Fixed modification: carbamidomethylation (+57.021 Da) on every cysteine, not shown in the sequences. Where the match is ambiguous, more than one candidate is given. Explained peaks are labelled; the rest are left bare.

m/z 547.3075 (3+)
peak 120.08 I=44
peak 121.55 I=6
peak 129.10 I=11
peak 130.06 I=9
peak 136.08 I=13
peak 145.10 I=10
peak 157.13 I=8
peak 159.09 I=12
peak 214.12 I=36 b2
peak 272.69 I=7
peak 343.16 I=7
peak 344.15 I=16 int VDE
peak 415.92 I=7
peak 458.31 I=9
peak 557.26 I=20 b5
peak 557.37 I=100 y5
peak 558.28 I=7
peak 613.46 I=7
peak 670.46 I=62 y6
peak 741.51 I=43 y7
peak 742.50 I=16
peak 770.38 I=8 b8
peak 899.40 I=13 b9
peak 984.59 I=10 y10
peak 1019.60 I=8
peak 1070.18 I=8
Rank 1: VNVDEVGGEALGRLLV (strong, 90%)
Elemental formula: C71H122N20O24
Theoretical neutral mass: 1638.8941 Da
Matched intensity: 62%
Cleavages seen: 7 of 15
From protein: Hemoglobin subunit beta (HBB, P68871)
Location: 19-34
Termini: one end was not made by the enzyme
Order not shown by the fragments: V1-N2, V3-E5, G12-V16

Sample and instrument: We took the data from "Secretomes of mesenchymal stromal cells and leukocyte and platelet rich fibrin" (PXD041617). This sample is of Homo sapiens origin. Conditions of this sample: material: L-PRF conditioned medium; extract: conditioned medium, 3 kDa ultrafiltration. The protease used was trypsin. Data were collected with HCD fragmentation on LTQ Orbitrap Elite.